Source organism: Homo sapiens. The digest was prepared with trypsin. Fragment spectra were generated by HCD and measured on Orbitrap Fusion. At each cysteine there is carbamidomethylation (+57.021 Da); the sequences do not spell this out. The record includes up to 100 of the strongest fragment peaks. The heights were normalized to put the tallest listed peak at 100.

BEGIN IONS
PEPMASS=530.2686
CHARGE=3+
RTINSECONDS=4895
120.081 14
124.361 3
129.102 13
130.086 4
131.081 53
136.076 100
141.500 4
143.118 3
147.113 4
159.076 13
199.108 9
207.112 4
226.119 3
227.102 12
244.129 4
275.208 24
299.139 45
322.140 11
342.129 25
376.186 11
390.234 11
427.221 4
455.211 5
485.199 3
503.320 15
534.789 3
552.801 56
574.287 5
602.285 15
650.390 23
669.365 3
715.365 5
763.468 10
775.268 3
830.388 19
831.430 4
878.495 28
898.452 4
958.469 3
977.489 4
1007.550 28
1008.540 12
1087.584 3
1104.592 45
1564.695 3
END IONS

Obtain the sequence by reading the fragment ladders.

Precursor m/z 530.2686 at 3+ works out to 1587.784 Da neutral mass.

y series, read from the C-terminus, starting from water plus a proton (19.018):
y1 147.113: +128.095 = K
y2 275.208: +128.095 = K
y3 390.234: +115.026 = D
y4 503.320: +113.086 = L/I
y5 650.390: +147.070 = F
y6 763.468: +113.078 = L/I
y7 878.495: +115.027 = D
y8 1007.550: +129.055 = E
y9 1104.592: +97.042 = P
The whole peptide (MH+) lies 484.20 above the last y ion, matching a stretch that the mass alone does not identify

b series (read from the N-terminus; start 1.007, a proton):
b2 159.076: +158.069 = a mass that would fit A + S, or G + T
b3 322.140: +163.064 = Y
b4 485.199: +163.059 = Y

The steps fix (158.069 Da)YYPEDLFLDKK, where a mass stands for residues that they leave open. I and L are not distinguished.

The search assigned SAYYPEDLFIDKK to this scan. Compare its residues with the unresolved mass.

SA accounts for the 158.069 gap (calc. 158.069).
The whole peptide comes to 1587.782 Da, against 1587.784 measured.

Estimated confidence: 99%
Peak assignments: 147.113 is y1, 275.208 is y2, 390.234 is y3, 503.320 is y4, 650.390 is y5, 763.468 is y6, 878.495 is y7, 1007.550 is y8, 1104.592 is y9, 552.801 is y9++, 159.076 is b2, 322.140 is b3, 485.199 is b4, 129.102 is y1-H2O, 130.086 is y1-NH3, 1087.584 is y9-NH3, 131.081 is a2, 199.108 is int PE-CO, 227.102 is int PE, 244.129 is int DK, 342.129 is int PED, 376.186 is int DLF, 455.211 is int PEDL, 602.285 is int PEDLF, 715.365 is int PEDLFI, 120.081 is Imm-F, 136.076 is Imm-Y